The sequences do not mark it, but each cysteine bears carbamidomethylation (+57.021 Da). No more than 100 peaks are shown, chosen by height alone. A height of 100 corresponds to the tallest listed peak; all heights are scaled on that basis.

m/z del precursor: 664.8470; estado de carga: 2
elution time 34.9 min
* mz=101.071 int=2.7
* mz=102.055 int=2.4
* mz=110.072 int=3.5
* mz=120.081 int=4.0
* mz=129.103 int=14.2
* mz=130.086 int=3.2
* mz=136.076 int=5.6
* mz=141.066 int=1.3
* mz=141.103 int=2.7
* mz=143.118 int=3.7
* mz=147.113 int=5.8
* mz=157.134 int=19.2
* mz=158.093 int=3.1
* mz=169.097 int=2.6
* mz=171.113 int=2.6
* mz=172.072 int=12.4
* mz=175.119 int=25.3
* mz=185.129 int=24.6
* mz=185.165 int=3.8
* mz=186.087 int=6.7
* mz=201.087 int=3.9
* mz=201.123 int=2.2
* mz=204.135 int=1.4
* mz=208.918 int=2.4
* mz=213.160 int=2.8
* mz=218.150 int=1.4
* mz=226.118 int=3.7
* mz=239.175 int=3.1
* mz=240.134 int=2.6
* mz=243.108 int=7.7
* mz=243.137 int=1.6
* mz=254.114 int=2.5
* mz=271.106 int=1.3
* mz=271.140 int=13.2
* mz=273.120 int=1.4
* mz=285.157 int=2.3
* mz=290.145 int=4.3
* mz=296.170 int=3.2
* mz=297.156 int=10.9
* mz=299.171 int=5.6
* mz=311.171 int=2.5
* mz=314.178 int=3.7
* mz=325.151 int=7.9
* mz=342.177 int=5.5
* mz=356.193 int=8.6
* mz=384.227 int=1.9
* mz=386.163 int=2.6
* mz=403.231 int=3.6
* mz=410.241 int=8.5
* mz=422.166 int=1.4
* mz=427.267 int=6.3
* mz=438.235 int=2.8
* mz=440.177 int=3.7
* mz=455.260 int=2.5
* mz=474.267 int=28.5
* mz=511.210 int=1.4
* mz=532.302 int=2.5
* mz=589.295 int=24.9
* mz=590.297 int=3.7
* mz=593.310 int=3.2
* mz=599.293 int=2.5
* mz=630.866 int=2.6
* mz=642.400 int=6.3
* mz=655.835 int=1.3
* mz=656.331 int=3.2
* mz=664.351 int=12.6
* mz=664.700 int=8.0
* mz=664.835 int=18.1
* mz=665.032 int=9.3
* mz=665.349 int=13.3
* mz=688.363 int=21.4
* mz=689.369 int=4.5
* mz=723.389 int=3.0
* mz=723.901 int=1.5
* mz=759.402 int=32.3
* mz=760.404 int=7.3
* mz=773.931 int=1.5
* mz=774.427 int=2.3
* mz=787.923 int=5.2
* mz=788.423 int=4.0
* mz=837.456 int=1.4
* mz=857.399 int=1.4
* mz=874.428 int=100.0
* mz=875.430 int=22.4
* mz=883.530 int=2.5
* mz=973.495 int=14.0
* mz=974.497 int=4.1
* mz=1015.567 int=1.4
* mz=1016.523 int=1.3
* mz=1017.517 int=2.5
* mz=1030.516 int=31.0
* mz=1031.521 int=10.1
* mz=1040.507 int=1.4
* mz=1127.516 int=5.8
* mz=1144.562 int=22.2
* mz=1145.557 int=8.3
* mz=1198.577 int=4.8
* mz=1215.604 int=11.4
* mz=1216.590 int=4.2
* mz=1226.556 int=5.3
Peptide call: LANDRIGDDIAR
ID confidence: highly likely
Other candidates: n/a
PTMs: none; Formula: C54H93N19O20; Bond coverage: 7 of 11; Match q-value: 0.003; Measured neutral mass: 1327.679 Da; Order not fixed by the main ion series: D4-R5, I6-G7, D9-A11
Assignments:
m/z 175.119: y1
m/z 474.267: y4
m/z 589.295: y5
m/z 759.402: y7
m/z 1144.562: y10
m/z 1215.604: y11
m/z 185.129: b2
m/z 299.171: b3
m/z 158.093: y1-NH3
m/z 1198.577: y11-NH3
m/z 157.134: a2
m/z 656.331: p-NH3++
m/z 590.297: y5 isotope
m/z 760.404: y7 isotope
m/z 1145.557: y10 isotope

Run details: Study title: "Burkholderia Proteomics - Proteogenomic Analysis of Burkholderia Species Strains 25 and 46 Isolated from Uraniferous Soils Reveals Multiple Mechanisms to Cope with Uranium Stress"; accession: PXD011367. The material is from Burkholderia sp. H5.7(2011). Conditions of this sample: strain: SRS-46; genome: SAMN08567954; material: cells; treatment: uranyl nitrate; dose: 1000 µM uranium; time: 1 day; medium: 4 M medium with 0.04% yeast extract. Enzyme: trypsin. Mass spectrometer: Q Exactive.